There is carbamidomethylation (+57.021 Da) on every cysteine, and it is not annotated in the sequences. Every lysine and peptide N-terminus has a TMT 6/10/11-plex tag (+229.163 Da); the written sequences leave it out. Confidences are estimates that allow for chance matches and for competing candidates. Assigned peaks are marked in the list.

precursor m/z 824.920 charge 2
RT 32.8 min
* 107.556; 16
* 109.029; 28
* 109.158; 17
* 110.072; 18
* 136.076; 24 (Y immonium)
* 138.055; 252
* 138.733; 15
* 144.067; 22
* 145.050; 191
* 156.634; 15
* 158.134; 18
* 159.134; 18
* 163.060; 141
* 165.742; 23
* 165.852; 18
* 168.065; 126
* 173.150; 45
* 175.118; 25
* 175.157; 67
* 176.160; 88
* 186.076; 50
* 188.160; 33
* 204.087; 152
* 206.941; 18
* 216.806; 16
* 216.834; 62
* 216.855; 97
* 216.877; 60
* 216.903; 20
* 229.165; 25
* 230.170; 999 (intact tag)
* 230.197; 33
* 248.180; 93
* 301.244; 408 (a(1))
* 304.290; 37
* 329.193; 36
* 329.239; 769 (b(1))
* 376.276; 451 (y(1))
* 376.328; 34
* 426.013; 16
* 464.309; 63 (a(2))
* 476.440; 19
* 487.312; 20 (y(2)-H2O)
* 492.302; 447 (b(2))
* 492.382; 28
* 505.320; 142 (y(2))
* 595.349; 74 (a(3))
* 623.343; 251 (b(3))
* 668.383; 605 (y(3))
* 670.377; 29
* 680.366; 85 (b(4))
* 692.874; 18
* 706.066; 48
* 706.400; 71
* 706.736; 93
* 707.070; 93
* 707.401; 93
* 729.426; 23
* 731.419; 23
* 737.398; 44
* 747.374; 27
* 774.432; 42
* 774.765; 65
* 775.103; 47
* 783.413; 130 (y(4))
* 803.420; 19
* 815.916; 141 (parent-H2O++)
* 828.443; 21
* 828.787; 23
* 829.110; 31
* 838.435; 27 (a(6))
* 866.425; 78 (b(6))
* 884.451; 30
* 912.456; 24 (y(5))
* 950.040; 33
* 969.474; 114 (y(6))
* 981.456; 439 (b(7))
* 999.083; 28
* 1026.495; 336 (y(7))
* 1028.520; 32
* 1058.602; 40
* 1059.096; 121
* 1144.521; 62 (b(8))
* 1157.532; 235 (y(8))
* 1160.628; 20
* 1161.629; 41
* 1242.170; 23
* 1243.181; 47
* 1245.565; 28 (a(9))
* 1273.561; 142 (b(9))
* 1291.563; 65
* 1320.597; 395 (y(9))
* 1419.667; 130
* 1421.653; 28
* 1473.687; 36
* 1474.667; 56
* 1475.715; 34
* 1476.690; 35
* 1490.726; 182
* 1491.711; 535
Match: VYMGGEDYEK (99%)
Molecular formula: C68[13C]8H115N13[15N]2O23S; Theoretical neutral mass: 1647.8220 Da; Observed mass: 1647.825 Da

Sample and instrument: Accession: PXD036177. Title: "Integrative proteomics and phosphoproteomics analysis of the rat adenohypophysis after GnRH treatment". The sample was taken from Rattus norvegicus. Recorded for this sample: material: adenohypophysis; multiplexed conditions: negative control and GnRH (gonadorelin) treated. The digesting enzyme was trypsin. Acquisition: HCD on Q Exactive HF.